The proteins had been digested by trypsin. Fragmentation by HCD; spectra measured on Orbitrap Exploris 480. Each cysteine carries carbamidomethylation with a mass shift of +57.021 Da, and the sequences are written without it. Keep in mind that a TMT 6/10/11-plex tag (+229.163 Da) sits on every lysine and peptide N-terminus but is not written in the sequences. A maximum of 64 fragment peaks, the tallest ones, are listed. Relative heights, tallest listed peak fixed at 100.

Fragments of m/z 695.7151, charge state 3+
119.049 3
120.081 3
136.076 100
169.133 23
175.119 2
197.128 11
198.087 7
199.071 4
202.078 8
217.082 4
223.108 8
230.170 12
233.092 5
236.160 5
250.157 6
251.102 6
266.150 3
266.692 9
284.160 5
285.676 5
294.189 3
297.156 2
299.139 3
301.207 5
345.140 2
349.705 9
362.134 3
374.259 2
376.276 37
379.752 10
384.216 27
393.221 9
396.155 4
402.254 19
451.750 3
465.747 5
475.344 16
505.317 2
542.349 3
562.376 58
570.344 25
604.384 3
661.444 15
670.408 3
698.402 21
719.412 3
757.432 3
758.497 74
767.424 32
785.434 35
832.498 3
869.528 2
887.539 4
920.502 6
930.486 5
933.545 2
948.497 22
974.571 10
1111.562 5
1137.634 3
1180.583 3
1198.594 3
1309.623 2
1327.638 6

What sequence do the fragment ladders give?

The neutral mass of the precursor (m/z 695.7151, 3+) is 2084.123 Da.

y series, read from the C-terminus, starting from water plus a proton (19.018):
y1 376.276: +357.258 = K(+229.16)
y2 475.344: +99.068 = V
y3 562.376: +87.032 = S
y4 661.444: +99.068 = V
y5 758.497: +97.053 = P
y6 887.539: +129.042 = E
y7 974.571: +87.032 = S
y8 1137.634: +163.063 = Y
The gap from the last y ion to the whole peptide (MH+) is 947.50, which corresponds to a gap of unknown composition

Beginning at a proton (1.007), read the b ions from the N-terminus:
b1 301.207: +300.200 = A with the terminal +229.16
b2 402.254: +101.047 = T
b4 570.344: +168.090 = a gap that could be A + P
b5 698.402: +128.058 = Q
b6 785.434: +87.032 = S
b7 948.497: +163.063 = Y
b8 1111.562: +163.065 = Y
b9 1198.594: +87.032 = S
b10 1327.638: +129.044 = E

Sequence with mass gaps: AT<gap 168.090>QSYYSEPVSVK.

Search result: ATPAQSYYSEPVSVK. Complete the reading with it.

- PA: calculated 168.090, observed 168.090
The peptide's calculated mass is 2084.120 Da.

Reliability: almost certain, 99%
Marked peaks:
- 136.076: imm Y
- 169.133: int PV-CO
- 197.128: int PV
- 199.071: int SE-H2O
- 217.082: int SE
- 223.108: int SY-CO
- 230.170: cleaved tag
- 233.092: int SY-H2O
- 251.102: int SY
- 266.150: int PVS-H2O
- 284.160: int PVS
- 297.156: int PAQ
- 301.207: b1+
- 374.259: a2+
- 376.276: y1+
- 379.752: y5++
- 402.254: b2+
- 475.344: y2+
- 542.349: a4+
- 562.376: y3+
- 570.344: b4+
- 661.444: y4+
- 670.408: a5+
- 698.402: b5+
- 758.497: y5+
- 767.424: b6-H2O+
- 785.434: b6+
- 869.528: y6-H2O+
- 887.539: y6+
- 920.502: a7+
- 930.486: b7-H2O+
- 948.497: b7+
- 974.571: y7+
- 1111.562: b8+
- 1137.634: y8+
- 1180.583: b9-H2O+
- 1198.594: b9+
- 1309.623: b10-H2O+
- 1327.638: b10+